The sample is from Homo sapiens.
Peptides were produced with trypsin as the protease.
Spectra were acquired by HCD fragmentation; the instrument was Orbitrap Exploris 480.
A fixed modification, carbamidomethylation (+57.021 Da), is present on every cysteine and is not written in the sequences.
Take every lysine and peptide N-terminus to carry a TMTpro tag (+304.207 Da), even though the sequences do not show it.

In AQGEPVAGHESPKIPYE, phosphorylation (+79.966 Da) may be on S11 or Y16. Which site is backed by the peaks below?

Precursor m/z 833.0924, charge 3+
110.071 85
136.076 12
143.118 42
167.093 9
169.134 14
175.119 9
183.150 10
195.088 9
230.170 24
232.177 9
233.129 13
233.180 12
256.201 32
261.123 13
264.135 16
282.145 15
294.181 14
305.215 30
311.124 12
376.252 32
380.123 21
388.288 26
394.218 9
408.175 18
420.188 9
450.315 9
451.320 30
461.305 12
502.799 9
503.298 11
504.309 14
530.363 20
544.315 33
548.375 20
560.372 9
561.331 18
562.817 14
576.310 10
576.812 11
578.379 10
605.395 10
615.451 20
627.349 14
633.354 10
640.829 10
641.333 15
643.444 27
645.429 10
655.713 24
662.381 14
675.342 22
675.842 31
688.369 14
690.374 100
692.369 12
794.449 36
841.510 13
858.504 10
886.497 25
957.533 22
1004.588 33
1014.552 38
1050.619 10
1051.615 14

The ions y2 at 311.124, y3 at 408.175 and y6 at 1050.619 fit S11 and not Y16. The modification is assigned to S11: AQGEPVAGHES(ph)PKIPYE.

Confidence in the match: 99%
Fragment matches: b4 = 690.374, Imm-H = 110.071, b8 = 1014.552, b1 = 376.252, b11-H3PO4++ iso1 = 675.842, whole tag = 305.215, internal-PKI = 643.444, b6 = 886.497, b7 = 957.533, b11-H3PO4++ = 675.342, y3 = 408.175, b3 = 561.331, b10++ iso1 = 641.333, a4 = 662.381, b2 = 504.309, y6 iso1 = 1051.615, Imm-Y = 136.076, y2 = 311.124, b9++ iso1 = 576.812, y6 = 1050.619, a6 = 858.504, b10++ = 640.829, b9++ = 576.310